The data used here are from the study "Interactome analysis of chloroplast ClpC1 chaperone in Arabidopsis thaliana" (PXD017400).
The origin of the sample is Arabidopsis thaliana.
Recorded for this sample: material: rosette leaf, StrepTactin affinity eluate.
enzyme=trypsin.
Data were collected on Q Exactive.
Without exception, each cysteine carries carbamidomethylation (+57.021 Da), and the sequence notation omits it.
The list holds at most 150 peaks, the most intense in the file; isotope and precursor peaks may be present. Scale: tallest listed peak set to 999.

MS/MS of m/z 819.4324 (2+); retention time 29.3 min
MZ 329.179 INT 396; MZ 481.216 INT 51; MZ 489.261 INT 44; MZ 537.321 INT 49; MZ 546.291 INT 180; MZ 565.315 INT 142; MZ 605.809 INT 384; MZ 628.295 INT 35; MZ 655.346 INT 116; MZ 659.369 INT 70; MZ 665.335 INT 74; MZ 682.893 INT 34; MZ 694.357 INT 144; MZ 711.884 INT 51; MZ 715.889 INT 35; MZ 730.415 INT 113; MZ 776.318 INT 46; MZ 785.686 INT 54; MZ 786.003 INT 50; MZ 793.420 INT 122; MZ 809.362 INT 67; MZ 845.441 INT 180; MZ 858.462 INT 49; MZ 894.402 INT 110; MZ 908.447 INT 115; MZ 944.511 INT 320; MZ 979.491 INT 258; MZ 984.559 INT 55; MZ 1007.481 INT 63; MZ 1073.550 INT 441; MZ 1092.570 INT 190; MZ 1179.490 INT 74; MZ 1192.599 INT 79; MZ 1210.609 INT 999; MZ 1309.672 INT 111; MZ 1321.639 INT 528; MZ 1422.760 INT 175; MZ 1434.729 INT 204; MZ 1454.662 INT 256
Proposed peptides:
1. SQLVHEVDALGGDIGK (confidence 0.99)
PTMs: none
Calculated mass: 1636.8420 Da
Precursor mass error: +5.0 ppm
Bond coverage: 12 of 15
Residues the ladder does not order: S1-Q2, G12-D13, G15-K16
Ion assignments: b3 = 329.179, y5 = 489.261, y6 = 546.291, b5 = 565.315, y12^2 = 605.809, y13^2 = 655.346, y7 = 659.369, b6 = 694.357, y14^2 = 711.884, y8 = 730.415, b7 = 793.420, y9 = 845.441, b8 = 908.447, y10 = 944.511, b9 = 979.491, y11 = 1073.550, b10 = 1092.570, y12-H2O = 1192.599, y12 = 1210.609, y13 = 1309.672, b13 = 1321.639, y14 = 1422.760, b14 = 1434.729